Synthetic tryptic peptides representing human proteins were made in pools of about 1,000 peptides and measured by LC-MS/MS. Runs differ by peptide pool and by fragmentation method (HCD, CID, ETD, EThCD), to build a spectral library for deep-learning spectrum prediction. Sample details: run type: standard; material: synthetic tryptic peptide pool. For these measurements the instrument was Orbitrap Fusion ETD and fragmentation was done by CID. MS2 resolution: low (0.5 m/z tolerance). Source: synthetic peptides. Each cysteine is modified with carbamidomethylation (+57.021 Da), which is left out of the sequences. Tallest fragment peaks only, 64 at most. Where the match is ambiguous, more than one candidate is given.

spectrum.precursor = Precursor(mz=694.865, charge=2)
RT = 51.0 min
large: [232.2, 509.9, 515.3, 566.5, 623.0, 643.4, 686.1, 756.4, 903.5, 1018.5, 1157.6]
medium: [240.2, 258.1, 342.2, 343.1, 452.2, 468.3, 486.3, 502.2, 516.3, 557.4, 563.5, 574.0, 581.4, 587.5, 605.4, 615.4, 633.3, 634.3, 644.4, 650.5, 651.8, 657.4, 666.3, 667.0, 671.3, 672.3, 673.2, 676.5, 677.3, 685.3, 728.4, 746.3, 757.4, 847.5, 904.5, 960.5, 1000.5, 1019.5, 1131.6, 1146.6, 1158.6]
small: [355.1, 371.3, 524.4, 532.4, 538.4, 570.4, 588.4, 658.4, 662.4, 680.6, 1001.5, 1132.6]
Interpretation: GSLLDFLKDGE[Dehydrated]GR (confidence 45%); GSLLDFLKD[Dehydrated]GEGR (confidence 40%)
Too few site-determining ions to place the modification firmly.
Measured neutral mass: 1387.715 Da
Explained peaks under the best match: 232.2 y2, 343.1 y3, 515.3 y5, 643.4 y6, 756.4 y7, 903.5 y8, 452.2 y8^2, 1018.5 y9, 509.9 y9^2, 1131.6 y10, 566.5 y10^2, 623.0 y11^2, 666.3 y12^2, 258.1 b3, 371.3 b4, 486.3 b5, 633.3 b6, 746.3 b7, 1157.6 b11, 1000.5 y9-H2O, 240.2 b3-H2O, 468.3 b5-H2O, 615.4 b6-H2O, 728.4 b7-H2O, 605.4 a6, 686.1 prec-H2O^2, 516.3 y5 isotope, 634.3 b6 isotope, 644.4 y6 isotope, 757.4 y7 isotope, 904.5 y8 isotope, 1019.5 y9 isotope, 1132.6 y10 isotope, 1158.6 b11 isotope